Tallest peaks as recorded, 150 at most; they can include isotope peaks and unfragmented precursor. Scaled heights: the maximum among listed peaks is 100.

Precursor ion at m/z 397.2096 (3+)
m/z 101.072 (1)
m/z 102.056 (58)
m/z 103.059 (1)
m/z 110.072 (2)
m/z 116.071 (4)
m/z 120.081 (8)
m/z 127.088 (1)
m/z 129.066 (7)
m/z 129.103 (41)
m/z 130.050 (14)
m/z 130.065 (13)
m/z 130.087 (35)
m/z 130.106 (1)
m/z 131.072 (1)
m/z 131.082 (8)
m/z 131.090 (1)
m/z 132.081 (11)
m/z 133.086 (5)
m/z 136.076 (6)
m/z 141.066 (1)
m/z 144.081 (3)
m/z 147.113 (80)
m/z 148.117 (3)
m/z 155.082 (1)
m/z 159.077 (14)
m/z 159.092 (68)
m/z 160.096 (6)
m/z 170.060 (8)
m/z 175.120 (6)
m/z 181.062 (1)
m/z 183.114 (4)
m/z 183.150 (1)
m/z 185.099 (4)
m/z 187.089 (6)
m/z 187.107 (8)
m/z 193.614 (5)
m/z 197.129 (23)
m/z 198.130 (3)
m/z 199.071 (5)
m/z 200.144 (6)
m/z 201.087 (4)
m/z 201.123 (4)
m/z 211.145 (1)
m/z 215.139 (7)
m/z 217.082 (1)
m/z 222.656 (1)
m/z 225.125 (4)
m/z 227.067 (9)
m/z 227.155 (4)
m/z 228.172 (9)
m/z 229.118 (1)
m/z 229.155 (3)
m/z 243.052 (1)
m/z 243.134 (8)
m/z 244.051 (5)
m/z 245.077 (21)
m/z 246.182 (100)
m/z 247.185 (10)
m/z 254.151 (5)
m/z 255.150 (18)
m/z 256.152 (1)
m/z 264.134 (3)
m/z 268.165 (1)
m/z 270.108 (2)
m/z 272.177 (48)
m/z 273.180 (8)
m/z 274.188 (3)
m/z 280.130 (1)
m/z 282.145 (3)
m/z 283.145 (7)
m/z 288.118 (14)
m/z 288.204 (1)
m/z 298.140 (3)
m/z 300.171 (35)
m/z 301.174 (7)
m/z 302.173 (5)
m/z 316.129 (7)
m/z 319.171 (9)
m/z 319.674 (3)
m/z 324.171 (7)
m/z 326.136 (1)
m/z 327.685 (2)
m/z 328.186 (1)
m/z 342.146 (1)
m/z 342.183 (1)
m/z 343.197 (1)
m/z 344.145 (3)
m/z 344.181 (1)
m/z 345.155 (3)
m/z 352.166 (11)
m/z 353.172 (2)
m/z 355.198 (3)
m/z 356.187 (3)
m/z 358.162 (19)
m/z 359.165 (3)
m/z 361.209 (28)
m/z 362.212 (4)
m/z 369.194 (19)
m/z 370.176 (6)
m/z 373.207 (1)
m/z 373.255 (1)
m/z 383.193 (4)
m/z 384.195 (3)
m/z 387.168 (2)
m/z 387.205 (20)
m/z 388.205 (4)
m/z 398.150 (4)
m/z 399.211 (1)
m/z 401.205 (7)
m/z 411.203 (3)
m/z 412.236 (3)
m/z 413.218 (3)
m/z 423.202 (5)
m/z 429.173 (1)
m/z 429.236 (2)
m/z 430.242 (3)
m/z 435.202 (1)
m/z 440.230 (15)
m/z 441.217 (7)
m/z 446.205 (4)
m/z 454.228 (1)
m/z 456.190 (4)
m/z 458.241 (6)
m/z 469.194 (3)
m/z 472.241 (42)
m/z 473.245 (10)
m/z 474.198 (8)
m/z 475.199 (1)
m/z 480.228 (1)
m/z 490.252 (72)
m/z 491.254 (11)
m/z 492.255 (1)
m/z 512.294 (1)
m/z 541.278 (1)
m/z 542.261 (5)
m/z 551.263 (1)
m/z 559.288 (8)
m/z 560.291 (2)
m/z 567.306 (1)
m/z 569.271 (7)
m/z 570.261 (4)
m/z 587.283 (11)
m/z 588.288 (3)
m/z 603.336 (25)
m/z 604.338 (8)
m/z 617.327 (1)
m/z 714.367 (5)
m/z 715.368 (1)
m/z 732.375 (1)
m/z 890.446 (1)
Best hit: WLSAEIEDVK 0.99
Mods: none
Molecular formula: C54H84N12O18
Calculated mass: 1188.6027 Da
Intensity explained: 73%
Bonds covered: 8 of 9
From protein: NADH dehydrogenase [ubiquinone] 1 alpha subcomplex subunit 9, mitochondrial (NDUFA9, Q16795)
Protein positions: 361-370
Organism: Homo sapiens
Matched peaks: 102.056 -> immonium E, 103.059 -> immonium E isotope, 129.103 -> y1-H2O+, 130.087 -> y1-NH3+, 131.082 -> SA-CO internal, 141.066 -> SA-H2O internal, 147.113 -> y1+, 148.117 -> y1+ isotope, 159.077 -> SA internal, 159.092 -> immonium W, 160.096 -> immonium W isotope, 183.114 -> LS-H2O internal, 201.087 -> AE internal, 201.123 -> LS internal, 215.139 -> EI-CO internal, 217.082 -> ED-CO internal, 225.125 -> EI-H2O internal, 227.067 -> ED-H2O internal, 228.172 -> y2-H2O+, 229.155 -> y2-NH3+, 243.134 -> EI internal, 245.077 -> ED internal, 246.182 -> y2+, 247.185 -> y2+ isotope, 270.108 -> SAE-H2O internal, 272.177 -> a2+, 273.180 -> a2+ isotope, 288.118 -> SAE internal, 300.171 -> b2+, 301.174 -> b2+ isotope, 302.173 -> y5++, 326.136 -> EDV-H2O internal, 343.197 -> y3-H2O+, 344.145 -> EDV internal, 344.181 -> y3-NH3+, 358.162 -> IED internal, 359.165 -> IED internal isotope, 361.209 -> y3+, 362.212 -> y3+ isotope, 369.194 -> b3-H2O+, 387.205 -> b3+, 388.205 -> b3+ isotope, 401.205 -> LSAE internal, 440.230 -> b4-H2O+, 458.241 -> b4+, 472.241 -> y4-H2O+, 473.245 -> y4-H2O+ isotope, 490.252 -> y4+, 491.254 -> y4+ isotope, 492.255 -> y4+ 2nd isotope, 559.288 -> a5+, 560.291 -> a5+ isotope, 569.271 -> b5-H2O+, 587.283 -> b5+, 588.288 -> b5+ isotope, 603.336 -> y5+, 604.338 -> y5+ isotope, 714.367 -> y6-H2O+, 715.368 -> y6-H2O+ isotope, 732.375 -> y6+, 890.446 -> y8+

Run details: The origin of the sample is Homo sapiens. Sample conditions: material: colorectal tissue, microdissected cells (FFPE); clinical group: adenoma. enzyme=trypsin. Tandem mass spectra were obtained by HCD.